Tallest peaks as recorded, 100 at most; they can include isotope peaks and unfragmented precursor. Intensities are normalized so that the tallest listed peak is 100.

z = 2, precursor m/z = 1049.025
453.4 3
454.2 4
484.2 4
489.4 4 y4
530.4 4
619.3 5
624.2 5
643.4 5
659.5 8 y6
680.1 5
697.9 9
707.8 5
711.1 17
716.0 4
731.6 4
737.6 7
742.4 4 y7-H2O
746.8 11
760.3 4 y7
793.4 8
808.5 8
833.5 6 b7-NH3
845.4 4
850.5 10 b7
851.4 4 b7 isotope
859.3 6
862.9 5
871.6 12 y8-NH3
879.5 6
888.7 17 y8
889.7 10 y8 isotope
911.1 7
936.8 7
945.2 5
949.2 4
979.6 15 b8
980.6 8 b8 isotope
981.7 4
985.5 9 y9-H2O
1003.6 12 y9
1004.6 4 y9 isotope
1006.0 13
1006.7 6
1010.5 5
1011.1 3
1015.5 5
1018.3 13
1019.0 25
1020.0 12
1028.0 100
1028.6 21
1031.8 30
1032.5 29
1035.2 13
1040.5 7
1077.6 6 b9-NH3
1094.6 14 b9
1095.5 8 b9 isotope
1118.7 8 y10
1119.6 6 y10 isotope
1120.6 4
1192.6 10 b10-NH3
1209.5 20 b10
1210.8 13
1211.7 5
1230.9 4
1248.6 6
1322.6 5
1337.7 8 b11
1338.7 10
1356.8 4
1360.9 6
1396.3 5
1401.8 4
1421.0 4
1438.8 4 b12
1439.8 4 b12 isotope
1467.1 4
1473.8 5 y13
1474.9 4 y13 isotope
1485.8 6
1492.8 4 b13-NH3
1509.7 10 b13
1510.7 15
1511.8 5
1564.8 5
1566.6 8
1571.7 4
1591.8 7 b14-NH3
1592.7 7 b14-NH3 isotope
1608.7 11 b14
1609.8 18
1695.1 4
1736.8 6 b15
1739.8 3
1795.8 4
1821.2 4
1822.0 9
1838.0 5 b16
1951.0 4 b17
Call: [Carbamyl]-SYSSRILEDDQTAVQTLK - 85%
Modifications: carbamylation on the N-terminus; Elemental formula: C88H145N25O34; Calculated mass: 2096.0386 Da; Share of listed intensity explained: 32%; Cleavages seen: 12 of 17; Source protein: Protease HtpX homolog (htpX, O31657); Location: 255-272; Protein's organism: Bacillus subtilis; Precursor neutral mass: 2096.035 Da; Residues the ladder does not order: S1-R5

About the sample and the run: This one is from Bacillus subtilis subsp. subtilis str. 168. Experimental condition: strain: 168 trp+; material: cells; extract: Lys-C digest; method: LTQ Orbitrap Elite, CID. Precursor fragmentation: CID. Fragment m/z values are accurate only to about 0.5.